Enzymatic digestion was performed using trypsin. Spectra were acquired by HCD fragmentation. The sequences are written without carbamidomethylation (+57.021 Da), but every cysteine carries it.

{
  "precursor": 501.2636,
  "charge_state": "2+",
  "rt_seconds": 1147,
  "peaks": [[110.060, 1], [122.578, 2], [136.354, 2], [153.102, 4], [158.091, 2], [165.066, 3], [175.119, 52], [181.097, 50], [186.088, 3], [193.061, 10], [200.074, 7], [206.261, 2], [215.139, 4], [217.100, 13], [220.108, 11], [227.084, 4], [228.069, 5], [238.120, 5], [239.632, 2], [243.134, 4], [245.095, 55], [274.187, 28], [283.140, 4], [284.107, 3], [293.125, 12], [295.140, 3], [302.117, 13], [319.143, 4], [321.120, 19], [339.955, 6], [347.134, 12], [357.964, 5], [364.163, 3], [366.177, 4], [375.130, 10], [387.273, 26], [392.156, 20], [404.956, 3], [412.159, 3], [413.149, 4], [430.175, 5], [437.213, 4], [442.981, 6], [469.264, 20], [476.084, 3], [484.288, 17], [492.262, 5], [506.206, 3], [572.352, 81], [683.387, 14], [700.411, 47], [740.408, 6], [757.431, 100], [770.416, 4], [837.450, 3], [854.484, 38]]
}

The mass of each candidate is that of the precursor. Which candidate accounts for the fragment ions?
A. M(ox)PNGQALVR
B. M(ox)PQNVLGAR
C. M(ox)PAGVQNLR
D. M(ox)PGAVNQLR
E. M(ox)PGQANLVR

Choose E, M(ox)PGQANLVR. Matching the b and y ions to the spectrum gives 6 for A, 4 for B, 4 for C, 6 for D and 10 for E.

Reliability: very strong
Fragment ions: y_1 175.119, y_2 274.187, y_3 387.273, y_5 572.352, y_6 700.411, y_7 757.431, y_8 854.484, b_2 245.095, b_3 302.117, b_4 430.175, y_1-17 158.091, y_4-17 484.288, y_6-17 683.387, y_7-17 740.408, y_8-17 837.450, b_2-64 181.097, b_2-18 227.084, b_3-64 238.120, b_3-18 284.107, b_4-64 366.177, b_4-17 413.149, b_5-64 437.213, a_2 217.100, prec-64^2+ 469.264, prec-18^2+ 492.262, internal-GQ 186.088, internal-PGQ 283.140